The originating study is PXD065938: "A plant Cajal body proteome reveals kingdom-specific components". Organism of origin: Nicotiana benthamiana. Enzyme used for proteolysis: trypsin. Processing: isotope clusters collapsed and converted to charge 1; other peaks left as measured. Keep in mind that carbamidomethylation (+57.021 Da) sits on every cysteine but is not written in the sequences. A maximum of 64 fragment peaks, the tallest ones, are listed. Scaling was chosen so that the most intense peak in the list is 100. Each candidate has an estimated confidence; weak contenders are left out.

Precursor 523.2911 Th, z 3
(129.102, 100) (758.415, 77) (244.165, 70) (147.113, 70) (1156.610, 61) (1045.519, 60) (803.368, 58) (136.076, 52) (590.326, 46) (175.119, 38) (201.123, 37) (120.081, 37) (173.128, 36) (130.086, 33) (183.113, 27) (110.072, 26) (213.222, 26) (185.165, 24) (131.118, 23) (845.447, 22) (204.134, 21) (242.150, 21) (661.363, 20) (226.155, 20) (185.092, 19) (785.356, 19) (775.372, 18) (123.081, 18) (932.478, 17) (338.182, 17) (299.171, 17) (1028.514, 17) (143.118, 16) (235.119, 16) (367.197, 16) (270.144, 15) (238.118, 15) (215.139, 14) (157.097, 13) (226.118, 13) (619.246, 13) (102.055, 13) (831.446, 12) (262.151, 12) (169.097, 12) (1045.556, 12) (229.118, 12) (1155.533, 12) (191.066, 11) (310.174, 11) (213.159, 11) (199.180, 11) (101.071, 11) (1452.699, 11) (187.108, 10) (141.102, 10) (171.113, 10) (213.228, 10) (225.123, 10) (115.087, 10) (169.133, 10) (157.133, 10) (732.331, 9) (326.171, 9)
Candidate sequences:
  IQGIPH[Oxidation]LRPTEYK	15%
  IQGIPHLRP[Oxidation]TEYK	15%
  IQGIP[Oxidation]HLRPTEYK	10%
Observed mass: 1566.851 Da
Assigned peaks under the best match:
101.07	imm(Q)
102.06	imm(E)
110.07	imm(H)
129.10	y1-H2O
130.09	y1-NH3
136.08	imm(Y)
147.11	y1
225.12	b2-NH3
242.15	b2
299.17	b3
310.17	y2
758.42	b7-NH3
1156.61	y9